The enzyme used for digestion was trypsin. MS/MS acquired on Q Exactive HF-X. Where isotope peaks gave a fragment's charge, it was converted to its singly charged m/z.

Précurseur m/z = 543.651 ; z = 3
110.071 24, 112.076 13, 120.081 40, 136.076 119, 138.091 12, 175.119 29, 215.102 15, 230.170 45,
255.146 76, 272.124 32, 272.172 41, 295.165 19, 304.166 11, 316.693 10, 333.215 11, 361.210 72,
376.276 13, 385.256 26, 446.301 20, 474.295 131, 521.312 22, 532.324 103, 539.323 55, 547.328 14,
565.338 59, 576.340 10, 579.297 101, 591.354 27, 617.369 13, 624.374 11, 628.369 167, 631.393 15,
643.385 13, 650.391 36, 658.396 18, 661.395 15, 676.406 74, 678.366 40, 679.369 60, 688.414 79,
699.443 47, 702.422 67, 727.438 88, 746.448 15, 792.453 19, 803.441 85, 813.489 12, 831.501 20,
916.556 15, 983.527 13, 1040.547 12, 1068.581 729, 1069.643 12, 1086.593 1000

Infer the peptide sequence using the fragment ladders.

At charge 3+, a precursor m/z of 543.651 gives a neutral mass of 1627.931 Da.

Stepping through the y ions from the C-terminus, beginning from water plus a proton (19.018):
y1 175.119: +156.101 = R
y2 272.172: +97.053 = P
y3 385.256: +113.084 = L/I
y4 532.324: +147.068 = F
y5 631.393: +99.069 = V
y6 688.414: +57.021 = G
y7 803.441: +115.027 = D
Delta (MH+ - last y): 825.50 = a gap, not read here

We read the b series from the N-terminus, starting from a proton (1.007):
b1 361.210: +360.203 = M with the terminal +229.16
b2 474.295: +113.085 = L/I
b4 628.369: +154.074 = a gap that fits G + P (order open)
b5 727.438: +99.069 = V

Across the two ladders, b 727.438 to the complement of y 803.441: 99.07 = V

That gives [+229.1629]-ML(154.074 Da)VVDGVFLPR; these steps do not settle the rest. Leu and Ile weigh the same, so both are written L.

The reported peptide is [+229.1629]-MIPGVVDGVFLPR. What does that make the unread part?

PG accounts for the 154.074 gap (calc. 154.074).
Calculated mass 1627.932 Da; observed 1627.931 Da.

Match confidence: very high, 99%
Labelled peaks: imm F 120.081; y1 175.119; cleaved tag 230.170; y2-NH3 255.146; int(VDG) 272.124; y2 272.172; int(GVF) 304.166; a1 333.215; b1 361.210; y3 385.256; a2 446.301; b2 474.295; y4 532.324; b4 628.369; y5 631.393; y6 688.414; a5 699.443; b5 727.438; y7 803.441